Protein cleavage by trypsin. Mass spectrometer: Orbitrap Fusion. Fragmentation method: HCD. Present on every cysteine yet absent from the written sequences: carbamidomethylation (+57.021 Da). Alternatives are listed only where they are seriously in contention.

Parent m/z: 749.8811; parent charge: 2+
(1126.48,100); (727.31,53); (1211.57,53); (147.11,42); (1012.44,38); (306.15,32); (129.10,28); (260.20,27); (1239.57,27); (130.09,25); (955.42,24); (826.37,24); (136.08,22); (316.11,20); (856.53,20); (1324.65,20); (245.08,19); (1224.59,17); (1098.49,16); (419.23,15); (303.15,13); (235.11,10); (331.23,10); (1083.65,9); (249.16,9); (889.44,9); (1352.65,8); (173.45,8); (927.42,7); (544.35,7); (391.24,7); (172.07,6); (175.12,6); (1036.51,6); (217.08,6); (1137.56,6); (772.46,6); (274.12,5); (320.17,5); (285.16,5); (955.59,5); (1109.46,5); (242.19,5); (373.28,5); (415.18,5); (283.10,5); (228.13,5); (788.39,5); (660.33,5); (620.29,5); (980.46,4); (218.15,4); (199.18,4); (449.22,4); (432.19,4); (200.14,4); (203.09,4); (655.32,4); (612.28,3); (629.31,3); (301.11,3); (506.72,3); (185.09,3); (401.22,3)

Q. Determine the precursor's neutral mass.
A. Neutral mass = 2 × (m/z − 1.00728) = 1497.748 Da.

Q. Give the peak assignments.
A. 147.11 y1, 260.20 y2, 373.28 y3, 544.35 y5, 772.46 y7, 320.17 b2, 449.22 b3, 612.28 b4, 727.31 b5, 826.37 b6, 955.42 b7, 1012.44 b8, 506.72 b8++, 1126.48 b9, 1239.57 b10, 620.29 b10++, 1352.65 b11, 129.10 y1-H2O, 130.09 y1-NH3, 242.19 y2-H2O, 303.15 b2-NH3, 432.19 b3-NH3, 1109.46 b9-NH3, 927.42 a7, 1098.49 a9, 1211.57 a10, 1324.65 a11, 172.07 internal GN, 200.14 internal NL-CO, 228.13 internal NL, 283.10 internal EGN-H2O, 285.16 internal GNL, 301.11 internal EGN, 136.08 imm Y

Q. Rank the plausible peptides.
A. YREYDVEGNLLK
Certainty: secure